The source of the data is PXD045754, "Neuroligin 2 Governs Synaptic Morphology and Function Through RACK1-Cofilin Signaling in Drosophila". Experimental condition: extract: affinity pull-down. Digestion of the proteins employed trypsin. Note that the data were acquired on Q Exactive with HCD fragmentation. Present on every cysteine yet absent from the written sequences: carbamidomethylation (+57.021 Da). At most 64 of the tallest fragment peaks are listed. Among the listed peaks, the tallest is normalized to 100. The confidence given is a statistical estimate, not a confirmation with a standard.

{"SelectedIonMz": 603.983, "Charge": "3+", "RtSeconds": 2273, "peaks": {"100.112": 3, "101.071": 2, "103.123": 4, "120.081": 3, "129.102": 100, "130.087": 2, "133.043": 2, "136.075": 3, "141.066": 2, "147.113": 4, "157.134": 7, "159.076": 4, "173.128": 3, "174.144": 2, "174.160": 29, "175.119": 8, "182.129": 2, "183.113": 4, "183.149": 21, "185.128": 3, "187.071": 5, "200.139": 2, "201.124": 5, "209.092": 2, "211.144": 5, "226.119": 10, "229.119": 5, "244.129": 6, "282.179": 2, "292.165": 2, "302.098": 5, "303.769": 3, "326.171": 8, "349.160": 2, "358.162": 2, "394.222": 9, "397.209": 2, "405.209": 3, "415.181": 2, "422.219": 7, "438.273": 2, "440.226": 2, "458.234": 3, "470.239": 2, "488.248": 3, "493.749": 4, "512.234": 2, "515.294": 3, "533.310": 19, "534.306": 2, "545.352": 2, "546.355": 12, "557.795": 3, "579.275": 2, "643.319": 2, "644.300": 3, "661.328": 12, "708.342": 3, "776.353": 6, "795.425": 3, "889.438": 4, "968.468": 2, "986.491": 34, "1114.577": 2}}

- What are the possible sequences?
  IAPLDADKPLDQQTER (confidence 0.99)

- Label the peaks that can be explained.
  986.491 y8, 661.328 y5, 326.171 PLD internal, 175.119 y1, 157.134 a2, 776.353 y6, 302.098 DAD internal, 889.438 y7, 493.749 y8(2+), 185.128 b2, 644.300 y5-17, 708.342 y12(2+), 557.795 y9(2+), 405.209 y3, 397.209 APLD internal, 1114.577 y9, 512.234 PLDAD internal, 101.071 immonium Q, 415.181 LDAD internal, 643.319 y5-18, 282.179 b3

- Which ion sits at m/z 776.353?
  For m/z 776.353, the assignment is y6: the last 6 residues (DQQTER), charge 1+.

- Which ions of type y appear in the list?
  y1, y3, y5, y6, y7, y8, y9 and y12.

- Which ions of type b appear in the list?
  b2 and b3.